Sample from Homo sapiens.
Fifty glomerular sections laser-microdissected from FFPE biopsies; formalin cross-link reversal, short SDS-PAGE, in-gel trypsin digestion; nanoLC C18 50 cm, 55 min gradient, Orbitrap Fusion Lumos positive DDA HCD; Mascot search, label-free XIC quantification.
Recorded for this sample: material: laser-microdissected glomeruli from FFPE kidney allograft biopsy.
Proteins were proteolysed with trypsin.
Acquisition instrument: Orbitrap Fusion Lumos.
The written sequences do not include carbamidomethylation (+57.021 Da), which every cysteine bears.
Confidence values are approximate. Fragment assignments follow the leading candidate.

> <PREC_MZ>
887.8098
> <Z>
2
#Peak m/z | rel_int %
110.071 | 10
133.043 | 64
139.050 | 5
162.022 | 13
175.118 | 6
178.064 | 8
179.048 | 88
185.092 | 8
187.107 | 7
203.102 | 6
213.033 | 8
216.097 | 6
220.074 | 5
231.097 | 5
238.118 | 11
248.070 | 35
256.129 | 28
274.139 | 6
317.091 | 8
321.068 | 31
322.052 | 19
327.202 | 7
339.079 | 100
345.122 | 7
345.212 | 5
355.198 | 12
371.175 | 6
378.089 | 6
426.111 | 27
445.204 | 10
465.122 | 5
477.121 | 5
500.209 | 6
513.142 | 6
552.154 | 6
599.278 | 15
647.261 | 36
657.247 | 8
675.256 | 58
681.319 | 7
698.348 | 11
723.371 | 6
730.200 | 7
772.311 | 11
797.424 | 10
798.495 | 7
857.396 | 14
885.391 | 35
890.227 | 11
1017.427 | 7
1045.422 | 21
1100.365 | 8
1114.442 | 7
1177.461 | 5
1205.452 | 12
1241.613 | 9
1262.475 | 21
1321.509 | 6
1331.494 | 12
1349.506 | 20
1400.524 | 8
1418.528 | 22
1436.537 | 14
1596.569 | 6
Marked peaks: none made
Plausible peptides: not identified
Precursor neutral mass: 1773.605 Da